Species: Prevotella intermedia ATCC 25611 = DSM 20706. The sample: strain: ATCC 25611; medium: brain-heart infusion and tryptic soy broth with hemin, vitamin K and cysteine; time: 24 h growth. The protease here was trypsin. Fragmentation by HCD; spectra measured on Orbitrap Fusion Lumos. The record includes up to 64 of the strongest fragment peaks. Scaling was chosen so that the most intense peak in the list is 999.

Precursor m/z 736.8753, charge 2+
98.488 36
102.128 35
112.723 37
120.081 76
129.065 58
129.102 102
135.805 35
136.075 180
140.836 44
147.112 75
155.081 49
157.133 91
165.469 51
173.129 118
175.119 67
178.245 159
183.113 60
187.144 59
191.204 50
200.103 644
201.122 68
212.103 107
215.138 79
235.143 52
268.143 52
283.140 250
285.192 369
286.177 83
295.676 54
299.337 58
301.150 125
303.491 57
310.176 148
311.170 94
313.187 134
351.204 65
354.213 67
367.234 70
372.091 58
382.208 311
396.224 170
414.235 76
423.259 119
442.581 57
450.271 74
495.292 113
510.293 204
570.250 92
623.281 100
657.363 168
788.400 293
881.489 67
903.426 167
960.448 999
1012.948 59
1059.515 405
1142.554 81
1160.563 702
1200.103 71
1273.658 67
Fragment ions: 147.11 is y1, 310.18 is y2, 423.26 is y3, 510.29 is y4, 657.36 is y5, 788.40 is y6, 903.43 is y7, 960.45 is y8, 1059.52 is y9, 1160.56 is y10, 1273.66 is y11, 129.07 is b2, 200.10 is b3, 313.19 is b4, 414.24 is b5, 129.10 is y1-H2O, 1142.55 is y10-H2O, 396.22 is b5-H2O, 495.29 is b6-H2O, 285.19 is a4, 173.13 is TV-CO internal, 183.11 is TV-H2O internal, 187.14 is IT-CO internal, 201.12 is TV internal, 215.14 is IT internal, 286.18 is AIT internal, 120.08 is immonium F, 136.08 is immonium Y
Leading candidate: AGAITVGDMFSLYK
Confidence: secure, 99%
Also possible: none found
Mods: none
Molecular formula: C67H105N15O20S
Mass error: -1.4 ppm
Share of listed intensity explained: 69%
Neutral mass: 1471.736 Da